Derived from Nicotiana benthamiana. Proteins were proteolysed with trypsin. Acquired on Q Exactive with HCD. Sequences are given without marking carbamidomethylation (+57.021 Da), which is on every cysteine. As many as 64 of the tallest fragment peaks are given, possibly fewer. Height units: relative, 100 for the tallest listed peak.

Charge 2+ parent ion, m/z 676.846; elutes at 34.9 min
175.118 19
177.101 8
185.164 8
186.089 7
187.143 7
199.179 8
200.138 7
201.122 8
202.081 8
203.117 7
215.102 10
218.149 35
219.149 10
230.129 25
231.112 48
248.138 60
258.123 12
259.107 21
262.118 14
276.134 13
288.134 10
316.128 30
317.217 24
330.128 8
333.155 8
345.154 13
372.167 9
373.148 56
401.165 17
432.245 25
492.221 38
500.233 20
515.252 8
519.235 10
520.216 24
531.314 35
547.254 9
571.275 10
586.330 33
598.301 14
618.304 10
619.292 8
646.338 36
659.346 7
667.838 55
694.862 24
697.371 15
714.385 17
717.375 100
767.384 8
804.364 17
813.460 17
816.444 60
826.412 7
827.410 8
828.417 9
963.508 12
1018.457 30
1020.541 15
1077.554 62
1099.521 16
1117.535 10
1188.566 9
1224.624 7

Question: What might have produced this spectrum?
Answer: QFGGFVADVDVAK
Estimated confidence: 0.99

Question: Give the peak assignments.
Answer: y2 +AK 218.15, y3 +V 317.22, y4 +D 432.25, y5 +V 531.31, y6 +D 646.34, y7 +A 717.38, y8 +V 816.44, y9 +F 963.51, y10 +G 1020.54, y11 +G 1077.55, y12 +F 1224.62, b2 +QF 276.13, b3 +G 333.16, y2-18 200.14, y2-17 201.12, b2-18 258.12, b2-17 259.11, b3-17 316.13, b4-18 372.17, b4-17 373.15, b5-18 519.24, b5-17 520.22, b6-18 618.30, b6-17 619.29, b8-18 804.36, b10-18 1018.46, b11-18 1117.54, b12-18 1188.57, a2 248.14, precursor-18^2+ 667.84, internal-DV 215.10, internal-FGG 262.12, internal-DVD 330.13, internal-ADVD 401.17

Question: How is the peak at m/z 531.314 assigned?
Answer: The signal at m/z 531.314 corresponds to y5, namely the last 5 residues (VDVAK), charge 1+.

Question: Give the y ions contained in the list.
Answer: y2, y3, y4, y5, y6, y7, y8, y9, y10, y11 and y12.

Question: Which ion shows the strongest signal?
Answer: m/z 717.375 is due to y7, that is, the last 7 residues (ADVDVAK), charge 1+.

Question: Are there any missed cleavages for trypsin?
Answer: There are none.